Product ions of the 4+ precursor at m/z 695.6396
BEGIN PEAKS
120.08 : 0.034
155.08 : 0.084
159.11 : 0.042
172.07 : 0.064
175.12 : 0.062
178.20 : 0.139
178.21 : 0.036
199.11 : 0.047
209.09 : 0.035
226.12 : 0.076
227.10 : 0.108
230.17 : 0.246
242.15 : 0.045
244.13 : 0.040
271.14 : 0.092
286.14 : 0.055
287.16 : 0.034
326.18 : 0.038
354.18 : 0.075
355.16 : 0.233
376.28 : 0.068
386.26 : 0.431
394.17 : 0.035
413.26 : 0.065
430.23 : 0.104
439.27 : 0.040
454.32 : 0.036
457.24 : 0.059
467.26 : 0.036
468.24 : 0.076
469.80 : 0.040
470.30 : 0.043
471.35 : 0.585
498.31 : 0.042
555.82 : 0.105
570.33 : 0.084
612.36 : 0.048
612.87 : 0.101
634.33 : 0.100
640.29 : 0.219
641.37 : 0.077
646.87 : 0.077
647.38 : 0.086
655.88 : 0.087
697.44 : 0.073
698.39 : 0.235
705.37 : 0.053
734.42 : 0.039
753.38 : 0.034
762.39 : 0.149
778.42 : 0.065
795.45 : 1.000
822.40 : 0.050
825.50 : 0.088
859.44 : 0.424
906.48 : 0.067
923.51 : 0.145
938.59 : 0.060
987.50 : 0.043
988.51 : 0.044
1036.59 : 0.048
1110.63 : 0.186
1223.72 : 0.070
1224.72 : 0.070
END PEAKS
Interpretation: LK[+229.1629]PEQLGDISVGNVLQPGAGAIM[+15.9949]AR
Posterior probability: 0.99
Alternative assignments: none in contention
Formula: C118[13C]4H208N33[15N]O37S | Monoisotopic mass: 2778.5265 Da | Intensity explained: 77% | Bond coverage: 14 of 24 | Protein match: 3-ketoacyl-CoA thiolase B, peroxisomal (Acaa1b, Q8VCH0) | Taxon: Mus musculus | Stretches of unproven order: L1-K2, P3-E4, V11-L15, G20-A24
Peaks accounted for: 175.12 y1 | 634.33 y6 | 705.37 y7 | 762.39 y8 | 859.44 y9 | 430.23 y9^2+ | 987.50 y10 | 471.35 b2 | 697.44 b4 | 825.50 b5 | 413.26 b5^2+ | 938.59 b6 | 469.80 b6^2+ | 498.31 b7^2+ | 1110.63 b8 | 555.82 b8^2+ | 1223.72 b9 | 612.36 b9^2+ | 655.88 b10^2+ | 570.33 y6-CH4SO | 641.37 y7-CH4SO | 698.39 y8-CH4SO | 795.45 y9-CH4SO | 923.51 y10-CH4SO | 1036.59 y11-CH4SO | 454.32 b2-NH3 | 646.87 b10-H2O^2+ | 226.12 int. PGA | 242.15 int. GAI | 244.13 int. SVG | 271.14 int. VGN | 286.14 int. LGD | 354.18 int. QPGA | 355.16 int. PEQ | 467.26 int. PGAGAI | 468.24 int. PEQL | 640.29 int. PEQLGD | 230.17 whole tag | 470.30 b6^2+ isotope | 647.38 b10-H2O^2+ isotope | 988.51 y10 isotope | 1224.72 b9 isotope

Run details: The sample under study is from Mus musculus. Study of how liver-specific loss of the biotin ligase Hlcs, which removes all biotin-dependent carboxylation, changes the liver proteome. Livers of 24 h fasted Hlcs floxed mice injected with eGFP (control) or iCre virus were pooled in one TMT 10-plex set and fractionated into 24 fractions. Sample details: run type: fraction series; material: liver; genotype: Hlcs floxed; time: 24 h fasted; tmt mix: eGFP-injected control and iCre-injected Hlcs liver knockout; fraction: 6. Proteins were subjected to digestion with trypsin. MS/MS on Orbitrap Fusion Lumos, fragmentation by HCD.